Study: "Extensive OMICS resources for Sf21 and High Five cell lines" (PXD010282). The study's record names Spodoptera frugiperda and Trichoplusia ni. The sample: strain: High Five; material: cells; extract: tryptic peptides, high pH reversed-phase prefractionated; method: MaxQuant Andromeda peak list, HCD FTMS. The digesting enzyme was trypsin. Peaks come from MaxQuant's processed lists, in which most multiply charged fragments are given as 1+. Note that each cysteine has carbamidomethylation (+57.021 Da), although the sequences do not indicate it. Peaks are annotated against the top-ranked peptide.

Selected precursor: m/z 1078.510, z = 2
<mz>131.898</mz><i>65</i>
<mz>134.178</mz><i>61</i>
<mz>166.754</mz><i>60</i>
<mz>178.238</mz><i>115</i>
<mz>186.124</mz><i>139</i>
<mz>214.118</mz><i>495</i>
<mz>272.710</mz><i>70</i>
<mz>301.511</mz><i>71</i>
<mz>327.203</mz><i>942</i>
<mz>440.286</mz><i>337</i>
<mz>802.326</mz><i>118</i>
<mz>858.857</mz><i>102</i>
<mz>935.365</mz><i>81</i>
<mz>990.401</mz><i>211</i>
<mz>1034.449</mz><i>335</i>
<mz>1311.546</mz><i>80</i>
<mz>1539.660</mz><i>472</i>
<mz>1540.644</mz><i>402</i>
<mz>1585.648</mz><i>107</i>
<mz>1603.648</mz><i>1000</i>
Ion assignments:
a2+: 186.124
b2+: 214.118
b3+: 327.203
b4+: 440.286
y15++: 802.326
y15-H2O+: 1585.648
y15+: 1603.648
Best hit: NVLLLPMGAGDDM(ox)AHSQNEK 0.40 / NVLLLPM(ox)GAGDDMAHSQNEK 0.15 / something unlisted 0.45
Precursor neutral mass: 2155.005 Da